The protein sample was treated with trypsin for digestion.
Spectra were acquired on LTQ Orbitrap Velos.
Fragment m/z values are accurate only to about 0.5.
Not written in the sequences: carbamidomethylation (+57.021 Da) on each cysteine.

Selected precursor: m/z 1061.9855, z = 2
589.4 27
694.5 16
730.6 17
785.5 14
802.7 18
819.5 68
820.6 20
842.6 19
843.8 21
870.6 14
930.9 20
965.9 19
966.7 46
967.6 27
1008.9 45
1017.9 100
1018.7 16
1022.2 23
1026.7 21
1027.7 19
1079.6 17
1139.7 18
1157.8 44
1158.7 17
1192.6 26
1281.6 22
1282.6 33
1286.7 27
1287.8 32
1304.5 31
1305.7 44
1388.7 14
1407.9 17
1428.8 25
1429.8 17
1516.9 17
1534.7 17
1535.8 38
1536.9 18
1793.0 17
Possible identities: {"YLSSMLFSDLFTEQENQA": "90%"}
Modifications: none
Molecular formula: C94H139N21O33S
Intensity explained: 45%
Bonds covered: 6 of 17
Precursor neutral mass: 2121.956 Da
Peak labels:
- 819.5: y7
- 966.7: y8
- 1157.8: b10
- 1304.5: b11
- 589.4: y5
- 967.6: y8 13C
- 1286.7: b11-H2O
- 1428.8: y12
- 1281.6: y11
- 1026.7: b9-H2O
- 820.6: y7 13C
- 842.6: b7
- 1139.7: b10-H2O
- 1534.7: b13
- 1158.7: b10 13C
- 1516.9: b13-H2O
- 1429.8: y12 13C
- 1079.6: y9